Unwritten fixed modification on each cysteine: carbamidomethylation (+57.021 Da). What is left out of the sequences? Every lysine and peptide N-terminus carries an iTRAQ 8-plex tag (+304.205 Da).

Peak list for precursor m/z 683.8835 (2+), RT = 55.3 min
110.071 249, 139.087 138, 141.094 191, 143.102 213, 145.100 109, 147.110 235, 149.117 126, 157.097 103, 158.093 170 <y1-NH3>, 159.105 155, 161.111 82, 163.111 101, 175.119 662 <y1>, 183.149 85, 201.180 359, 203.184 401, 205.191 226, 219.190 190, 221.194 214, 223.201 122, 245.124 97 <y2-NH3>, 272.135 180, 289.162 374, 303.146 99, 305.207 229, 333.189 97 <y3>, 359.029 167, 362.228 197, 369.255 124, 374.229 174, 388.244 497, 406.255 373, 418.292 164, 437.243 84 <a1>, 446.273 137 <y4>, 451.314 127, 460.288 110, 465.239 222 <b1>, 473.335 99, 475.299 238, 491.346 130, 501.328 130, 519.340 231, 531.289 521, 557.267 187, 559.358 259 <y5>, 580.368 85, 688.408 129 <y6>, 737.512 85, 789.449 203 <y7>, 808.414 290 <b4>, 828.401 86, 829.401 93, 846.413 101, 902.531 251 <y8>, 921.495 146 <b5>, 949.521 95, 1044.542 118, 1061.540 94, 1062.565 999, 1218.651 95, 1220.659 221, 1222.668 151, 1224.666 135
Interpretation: CLTEILASR - high, 99%
Elemental formula: C51[13C]7H103N16[15N]O18S
Monoisotopic mass: 1365.7593 Da
Backbone bonds with an ion: 7 of 8
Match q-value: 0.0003
Order not shown by the fragments: A7-S8

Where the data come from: Origin (species): Sus scrofa domesticus. Experimental condition: run type: fraction series; strain: Duroc x Landrace x Large White crossbred; material: longissimus dorsi skeletal muscle; multiplexed diets: control (1.31% lysine), lysine deficiency (0.83% lysine), lysine rescue, pooled reference; fraction: 8. The digestion used trypsin. Fragmentation was carried out by HCD, with Orbitrap Fusion as the instrument.